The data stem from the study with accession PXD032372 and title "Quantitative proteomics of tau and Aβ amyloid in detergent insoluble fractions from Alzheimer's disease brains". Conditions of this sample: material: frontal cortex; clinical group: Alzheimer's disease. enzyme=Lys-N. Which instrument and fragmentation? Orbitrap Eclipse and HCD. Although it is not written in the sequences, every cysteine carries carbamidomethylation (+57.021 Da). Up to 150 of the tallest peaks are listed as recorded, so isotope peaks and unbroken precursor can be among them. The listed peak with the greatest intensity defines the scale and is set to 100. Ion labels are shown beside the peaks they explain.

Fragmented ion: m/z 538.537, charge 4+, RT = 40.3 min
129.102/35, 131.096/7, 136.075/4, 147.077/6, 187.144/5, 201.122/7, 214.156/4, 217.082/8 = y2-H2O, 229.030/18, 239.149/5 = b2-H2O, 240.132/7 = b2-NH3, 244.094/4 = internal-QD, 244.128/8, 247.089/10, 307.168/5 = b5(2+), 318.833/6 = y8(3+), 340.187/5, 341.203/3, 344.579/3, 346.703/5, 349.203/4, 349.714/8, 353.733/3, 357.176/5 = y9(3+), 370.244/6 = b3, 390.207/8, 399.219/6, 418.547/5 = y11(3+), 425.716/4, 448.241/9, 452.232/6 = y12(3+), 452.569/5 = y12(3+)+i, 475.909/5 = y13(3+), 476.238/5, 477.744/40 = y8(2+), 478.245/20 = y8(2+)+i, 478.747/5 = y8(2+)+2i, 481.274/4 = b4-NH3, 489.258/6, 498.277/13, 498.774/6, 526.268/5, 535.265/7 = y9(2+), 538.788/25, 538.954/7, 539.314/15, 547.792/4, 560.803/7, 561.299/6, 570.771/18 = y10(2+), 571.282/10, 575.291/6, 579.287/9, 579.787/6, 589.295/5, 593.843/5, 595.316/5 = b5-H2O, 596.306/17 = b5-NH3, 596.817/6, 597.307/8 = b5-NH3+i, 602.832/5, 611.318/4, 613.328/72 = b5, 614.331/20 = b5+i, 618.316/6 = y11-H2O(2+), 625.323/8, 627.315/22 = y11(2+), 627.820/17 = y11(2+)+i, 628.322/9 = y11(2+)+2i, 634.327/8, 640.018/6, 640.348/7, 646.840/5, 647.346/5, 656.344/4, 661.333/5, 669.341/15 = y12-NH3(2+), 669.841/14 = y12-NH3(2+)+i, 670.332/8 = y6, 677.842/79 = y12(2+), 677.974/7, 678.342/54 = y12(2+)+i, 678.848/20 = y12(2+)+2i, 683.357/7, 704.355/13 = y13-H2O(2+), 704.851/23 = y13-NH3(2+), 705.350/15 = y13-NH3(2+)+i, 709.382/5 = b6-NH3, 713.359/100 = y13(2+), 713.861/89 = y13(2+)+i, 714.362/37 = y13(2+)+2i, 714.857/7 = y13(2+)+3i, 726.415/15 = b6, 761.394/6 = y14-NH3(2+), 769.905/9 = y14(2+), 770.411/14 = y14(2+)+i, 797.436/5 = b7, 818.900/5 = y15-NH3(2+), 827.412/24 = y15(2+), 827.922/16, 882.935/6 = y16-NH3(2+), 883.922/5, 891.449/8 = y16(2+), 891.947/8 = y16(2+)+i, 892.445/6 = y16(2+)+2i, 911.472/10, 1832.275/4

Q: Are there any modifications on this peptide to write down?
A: No modifications to list.

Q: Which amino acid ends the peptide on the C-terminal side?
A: That is serine (S).

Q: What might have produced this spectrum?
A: KQLQDIATLADQRRAAHES, very high

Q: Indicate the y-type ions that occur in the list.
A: y6, y8, y9, y10, y11, y12, y13, y14, y15 and y16.